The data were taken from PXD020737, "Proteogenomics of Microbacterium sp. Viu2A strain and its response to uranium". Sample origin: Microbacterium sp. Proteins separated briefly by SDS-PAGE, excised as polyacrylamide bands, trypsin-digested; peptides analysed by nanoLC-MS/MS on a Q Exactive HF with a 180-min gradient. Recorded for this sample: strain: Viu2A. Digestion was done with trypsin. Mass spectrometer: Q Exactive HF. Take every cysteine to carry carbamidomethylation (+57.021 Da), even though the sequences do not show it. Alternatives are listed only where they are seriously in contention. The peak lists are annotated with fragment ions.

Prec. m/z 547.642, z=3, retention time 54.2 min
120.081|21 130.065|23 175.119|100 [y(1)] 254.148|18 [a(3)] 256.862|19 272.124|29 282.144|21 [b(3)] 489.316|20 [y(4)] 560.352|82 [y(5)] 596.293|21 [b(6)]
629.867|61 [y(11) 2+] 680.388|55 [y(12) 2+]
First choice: [Gln->pyro-Glu]-QAVTNVDRTIASVKR 90%
Modifications: cyclisation to pyroglutamate on the N-terminus
Molecular formula: C69H121N23O23
Theoretical neutral mass: 1639.9006 Da
Matched intensity: 80%
Observed mass: 1639.904 Da
Residues whose order the peaks leave open: Q1-V3, N5-V6, D7-I10, S12-K14